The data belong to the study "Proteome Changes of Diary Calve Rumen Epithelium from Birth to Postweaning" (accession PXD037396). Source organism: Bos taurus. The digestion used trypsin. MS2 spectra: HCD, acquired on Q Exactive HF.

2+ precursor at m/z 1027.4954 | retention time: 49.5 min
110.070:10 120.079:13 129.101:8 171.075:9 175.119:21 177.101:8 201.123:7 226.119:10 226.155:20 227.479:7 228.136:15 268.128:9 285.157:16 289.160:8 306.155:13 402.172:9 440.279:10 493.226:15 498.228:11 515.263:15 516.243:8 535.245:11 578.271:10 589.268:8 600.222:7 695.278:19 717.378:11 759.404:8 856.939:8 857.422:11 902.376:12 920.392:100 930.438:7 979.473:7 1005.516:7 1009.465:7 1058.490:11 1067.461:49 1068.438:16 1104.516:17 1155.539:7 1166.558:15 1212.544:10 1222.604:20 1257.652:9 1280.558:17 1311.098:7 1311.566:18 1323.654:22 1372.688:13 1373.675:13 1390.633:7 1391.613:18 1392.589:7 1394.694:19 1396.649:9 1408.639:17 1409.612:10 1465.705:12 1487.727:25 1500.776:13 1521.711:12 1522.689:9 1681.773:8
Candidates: {"IGNFTIQNVFPQSDGDSSK": 0.90}
Mods: none; Formula: C89H136N24O32; Mass error: +0.5 ppm; Matched intensity: 39%; Bond coverage: 8 of 18; Source protein: Heat shock 70 kDa protein 4L (HSPA4L, A0A3Q1M7L5); Location: 642-660; Taxon: Bos taurus; Precursor neutral mass: 2052.976 Da
Peak labels:
120.079: immonium F
129.101: y1-H2O
268.128: b3-NH3
285.157: b3
493.226: y5
515.263: b5-H2O
516.243: b5-NH3
600.222: internal PQSDGD
695.278: y7
902.376: y9-H2O
920.392: y9
1067.461: y10
1280.558: y12
1390.633: y13-H2O
1391.613: y13-NH3
1408.639: y13
1521.711: y14